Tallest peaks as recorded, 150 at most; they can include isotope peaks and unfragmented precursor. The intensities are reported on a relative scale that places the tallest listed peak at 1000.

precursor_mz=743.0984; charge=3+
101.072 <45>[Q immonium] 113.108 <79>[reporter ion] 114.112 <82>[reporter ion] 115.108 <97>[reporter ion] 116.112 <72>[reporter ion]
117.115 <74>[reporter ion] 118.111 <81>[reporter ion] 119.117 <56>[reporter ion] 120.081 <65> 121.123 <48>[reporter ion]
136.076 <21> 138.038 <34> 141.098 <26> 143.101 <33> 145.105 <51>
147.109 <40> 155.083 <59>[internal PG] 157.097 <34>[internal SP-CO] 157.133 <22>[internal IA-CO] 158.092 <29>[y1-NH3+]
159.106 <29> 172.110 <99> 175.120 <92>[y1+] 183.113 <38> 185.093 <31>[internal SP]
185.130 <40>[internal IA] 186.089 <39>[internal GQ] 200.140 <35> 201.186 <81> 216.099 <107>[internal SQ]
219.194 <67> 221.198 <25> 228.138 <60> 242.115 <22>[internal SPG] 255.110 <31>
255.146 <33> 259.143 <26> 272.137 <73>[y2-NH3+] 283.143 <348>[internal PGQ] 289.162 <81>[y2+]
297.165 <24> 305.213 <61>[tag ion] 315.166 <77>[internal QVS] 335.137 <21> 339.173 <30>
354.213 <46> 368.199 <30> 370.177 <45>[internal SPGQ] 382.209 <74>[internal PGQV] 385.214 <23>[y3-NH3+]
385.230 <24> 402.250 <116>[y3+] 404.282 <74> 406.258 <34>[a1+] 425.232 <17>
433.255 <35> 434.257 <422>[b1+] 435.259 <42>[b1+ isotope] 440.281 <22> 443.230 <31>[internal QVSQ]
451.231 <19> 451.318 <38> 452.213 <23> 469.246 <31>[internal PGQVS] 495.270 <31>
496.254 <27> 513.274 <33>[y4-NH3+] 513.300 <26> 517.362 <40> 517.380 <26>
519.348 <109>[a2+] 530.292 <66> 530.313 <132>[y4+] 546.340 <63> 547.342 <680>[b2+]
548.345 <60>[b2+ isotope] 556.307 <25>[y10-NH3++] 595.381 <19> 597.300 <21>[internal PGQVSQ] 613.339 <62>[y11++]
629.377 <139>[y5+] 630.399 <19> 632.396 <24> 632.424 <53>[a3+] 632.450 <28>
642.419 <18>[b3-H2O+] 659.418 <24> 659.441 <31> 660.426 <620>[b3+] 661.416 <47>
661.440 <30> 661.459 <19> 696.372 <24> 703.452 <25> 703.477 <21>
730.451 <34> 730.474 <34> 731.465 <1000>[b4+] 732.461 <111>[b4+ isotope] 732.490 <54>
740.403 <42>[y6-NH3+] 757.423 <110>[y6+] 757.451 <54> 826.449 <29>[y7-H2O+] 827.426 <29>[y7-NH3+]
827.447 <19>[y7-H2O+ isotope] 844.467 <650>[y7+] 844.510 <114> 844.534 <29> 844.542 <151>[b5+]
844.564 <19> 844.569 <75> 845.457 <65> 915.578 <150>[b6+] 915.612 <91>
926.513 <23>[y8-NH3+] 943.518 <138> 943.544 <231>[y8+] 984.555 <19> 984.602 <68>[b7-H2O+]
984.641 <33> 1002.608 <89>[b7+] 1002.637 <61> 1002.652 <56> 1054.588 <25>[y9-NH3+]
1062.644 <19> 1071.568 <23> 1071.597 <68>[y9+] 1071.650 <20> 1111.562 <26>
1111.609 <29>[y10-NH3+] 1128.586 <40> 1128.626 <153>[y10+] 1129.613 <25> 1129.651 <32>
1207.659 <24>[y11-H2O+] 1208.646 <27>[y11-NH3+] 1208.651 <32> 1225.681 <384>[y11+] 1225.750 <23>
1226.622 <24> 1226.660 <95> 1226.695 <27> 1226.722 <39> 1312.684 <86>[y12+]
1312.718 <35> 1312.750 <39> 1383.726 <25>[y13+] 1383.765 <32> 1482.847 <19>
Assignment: [iTRAQ8plex]-ELIAIASPGQVSQVQLNR - near certain, 99%
PTMs: an iTRAQ 8-plex tag on the N-terminus | Formula: C90[13C]7H167N28[15N]O30 | Calculated mass: 2226.2639 Da | Mass error: +4.3 ppm | Cleavages seen: 17 of 17 | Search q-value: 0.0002 | Protein: Complex III subunit II (Ahy_B08g094418, A0A444Y8T0) | Residues: 1437-1454 | Precursor neutral mass: 2226.273 Da | Stretches of unproven order: none

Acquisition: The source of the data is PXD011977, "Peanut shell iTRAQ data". Organism of origin: Arachis hypogaea. Experimental condition: run type: fraction series; material: shell; extract: high-pH reversed-phase peptide fraction; itraq channels: mixed treatment conditions. The enzyme used for digestion was trypsin. Mass spectrometer used: TripleTOF 5600.